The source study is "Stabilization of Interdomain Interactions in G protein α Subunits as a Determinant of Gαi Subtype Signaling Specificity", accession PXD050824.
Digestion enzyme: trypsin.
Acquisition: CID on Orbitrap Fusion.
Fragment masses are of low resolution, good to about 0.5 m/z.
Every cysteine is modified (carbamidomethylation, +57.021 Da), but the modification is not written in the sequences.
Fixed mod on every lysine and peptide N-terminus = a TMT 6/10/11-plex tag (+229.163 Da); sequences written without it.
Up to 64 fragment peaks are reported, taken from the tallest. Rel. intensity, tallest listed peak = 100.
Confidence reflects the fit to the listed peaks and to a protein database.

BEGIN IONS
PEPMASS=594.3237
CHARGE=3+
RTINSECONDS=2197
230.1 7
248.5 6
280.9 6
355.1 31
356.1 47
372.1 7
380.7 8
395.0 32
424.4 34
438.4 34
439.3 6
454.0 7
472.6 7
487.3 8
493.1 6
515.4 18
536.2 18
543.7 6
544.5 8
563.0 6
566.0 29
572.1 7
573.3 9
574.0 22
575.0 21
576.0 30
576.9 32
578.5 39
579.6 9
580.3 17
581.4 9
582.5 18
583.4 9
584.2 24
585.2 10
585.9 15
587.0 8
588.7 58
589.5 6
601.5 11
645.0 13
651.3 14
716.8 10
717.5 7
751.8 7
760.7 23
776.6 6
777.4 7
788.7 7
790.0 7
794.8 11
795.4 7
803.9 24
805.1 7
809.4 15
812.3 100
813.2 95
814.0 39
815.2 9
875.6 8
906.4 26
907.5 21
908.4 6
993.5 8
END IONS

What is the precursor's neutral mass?
M = (m/z − 1.00728) × 3 = 1779.949 Da.

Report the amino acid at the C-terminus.
Residue: arginine (R).

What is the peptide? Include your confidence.
KSNSPGTASSGSSR (near certain, 99%)

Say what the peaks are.
b3(2+) = 395.0, b4(2+) = 438.4, y10(2+) = 454.0, y5 = 493.1, b6(2+) = 515.4, b7(2+) = 566.0, y6 = 580.3, precursor-H2O(3+) = 588.7, b8(2+) = 601.5, b9(2+) = 645.0, y7 = 651.3, b11(2+) = 716.8, b12(2+) = 760.7, b3 = 788.7, b13(2+) = 803.9, y9 = 809.4, b4 = 875.6, y10 = 906.4, y11 = 993.5

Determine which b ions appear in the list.
b3, b4, b6, b7, b8, b9, b11, b12 and b13.